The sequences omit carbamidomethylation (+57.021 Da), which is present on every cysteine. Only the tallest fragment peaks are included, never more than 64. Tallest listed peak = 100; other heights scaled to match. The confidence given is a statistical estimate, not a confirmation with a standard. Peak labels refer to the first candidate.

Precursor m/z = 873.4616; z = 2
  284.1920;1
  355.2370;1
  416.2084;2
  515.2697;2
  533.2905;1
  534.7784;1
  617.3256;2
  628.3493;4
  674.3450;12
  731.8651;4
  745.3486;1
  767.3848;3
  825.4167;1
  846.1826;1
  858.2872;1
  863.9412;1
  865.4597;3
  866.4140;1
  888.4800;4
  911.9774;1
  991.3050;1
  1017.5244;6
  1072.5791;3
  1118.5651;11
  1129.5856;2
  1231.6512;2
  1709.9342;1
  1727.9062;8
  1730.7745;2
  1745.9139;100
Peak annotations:
m/z 617.3256: y(5)
m/z 674.3450: y(6) +G
m/z 888.4800: y(7) +K[hydroxyisobutyryl]
m/z 1017.5244: y(8) +E
m/z 1118.5651: y(9) +T
m/z 1231.6512: y(10) +L
m/z 731.8651: y(12)++ +AC
m/z 767.3848: y(13)++ +A
m/z 284.1920: b(3) +VLA
m/z 355.2370: b(4) +A
m/z 515.2697: b(5) +C
m/z 628.3493: b(6) +L
m/z 1072.5791: b(9) +TEK[hydroxyisobutyryl]
m/z 1129.5856: b(10) +G
m/z 1745.9139: precursor
Rank 1: VLAACLTEK[hydroxyisobutyryl]GAEELR, probability 0.90
Modifications: hydroxyisobutyrylation on K9
Monoisotopic mass: 1744.9029 Da
Precursor error: +3.3 ppm
Intensity explained: 85%
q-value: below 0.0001
Measured neutral mass: 1744.909 Da
Order not shown by the fragments: V1-L2, A11-R15

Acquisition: organism=Mus musculus. The peptides come from proteins digested with trypsin. Analysis was carried out on timsTOF Pro. Multiply charged fragments may be listed at their singly charged m/z, since the data were charge-deconvoluted.